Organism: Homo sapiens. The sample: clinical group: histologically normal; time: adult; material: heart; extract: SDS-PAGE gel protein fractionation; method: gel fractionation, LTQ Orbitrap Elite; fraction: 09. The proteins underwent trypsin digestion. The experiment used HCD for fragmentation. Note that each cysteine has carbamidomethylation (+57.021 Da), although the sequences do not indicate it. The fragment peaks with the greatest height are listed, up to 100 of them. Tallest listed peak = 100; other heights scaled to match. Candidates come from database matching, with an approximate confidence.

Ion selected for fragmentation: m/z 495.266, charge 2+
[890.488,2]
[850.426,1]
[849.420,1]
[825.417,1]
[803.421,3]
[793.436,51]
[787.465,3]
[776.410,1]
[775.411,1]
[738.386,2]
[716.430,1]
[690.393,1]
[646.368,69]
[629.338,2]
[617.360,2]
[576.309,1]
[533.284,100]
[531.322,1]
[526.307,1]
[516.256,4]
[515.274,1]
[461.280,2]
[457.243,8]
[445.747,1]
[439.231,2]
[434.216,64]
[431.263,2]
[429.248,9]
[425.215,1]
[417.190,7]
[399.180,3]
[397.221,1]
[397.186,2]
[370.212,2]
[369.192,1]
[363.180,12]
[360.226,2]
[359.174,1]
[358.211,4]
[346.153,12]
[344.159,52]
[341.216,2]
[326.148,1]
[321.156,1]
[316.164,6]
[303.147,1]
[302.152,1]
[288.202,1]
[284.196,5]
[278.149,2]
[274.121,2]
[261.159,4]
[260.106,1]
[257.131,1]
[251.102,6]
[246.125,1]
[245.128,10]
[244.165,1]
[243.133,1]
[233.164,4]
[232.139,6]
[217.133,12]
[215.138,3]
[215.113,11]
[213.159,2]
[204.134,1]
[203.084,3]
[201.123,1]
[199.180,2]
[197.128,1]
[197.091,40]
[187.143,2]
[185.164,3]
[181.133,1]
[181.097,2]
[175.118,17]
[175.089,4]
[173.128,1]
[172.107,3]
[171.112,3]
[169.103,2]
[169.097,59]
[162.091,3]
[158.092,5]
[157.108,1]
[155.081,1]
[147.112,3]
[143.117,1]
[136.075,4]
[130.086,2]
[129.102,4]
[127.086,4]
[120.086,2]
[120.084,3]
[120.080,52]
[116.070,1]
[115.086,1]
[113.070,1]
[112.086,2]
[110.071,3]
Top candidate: (ac)-GPFLVAMGR
ID confidence: 99%
Modifications: acetylation on the N-terminus
Protein: LIM domain-binding protein 3 (LDB3, O75112)
Species: Homo sapiens
Neutral mass: 988.517 Da
Explained peaks:
| m/z | ion |
|---|---|
| 533.284 | y5 |
| 646.368 | y6 |
| 434.216 | y4 |
| 169.097 | a2 |
| 120.080 | imm F |
| 344.159 | b3 |
| 793.436 | y7 |
| 197.091 | b2 |
| 175.118 | y1 |
| 346.153 | y3-17 |
| 217.133 | internal PF-28 |
| 363.180 | y3 |
| 215.113 | y2-17 |
| 245.128 | internal PF |
| 429.248 | a4 |
| 457.243 | b4 |
| 417.190 | y4-17 |
| 232.139 | y2 |
| 316.164 | a3 |
| 158.092 | y1-17 |
| 284.196 | internal LVA |
| 261.159 | internal FL |
| 233.164 | internal FL-28 |
| 175.089 | internal AM-28 |
| 358.211 | internal PFL |
| 516.256 | y5-17 |
| 203.084 | internal AM |
| 171.112 | internal VA |
| 185.164 | internal LV-28 |
| 360.226 | internal FLV |
| 213.159 | internal LV |
| 439.231 | b4-18 |
| 890.488 | y8 |
| 431.263 | internal FLVA |
| 112.086 | imm R-17 |
| 629.338 | y6-17 |
| 397.221 | y7^2 |
| 143.117 | internal VA-28 |
| 302.152 | internal VAM |
| 260.106 | internal AMG |
| 776.410 | y7-17 |
| 326.148 | b3-18 |
| 359.174 | internal VAMG |
| 445.747 | y8^2 |
| 157.108 | y1-18 |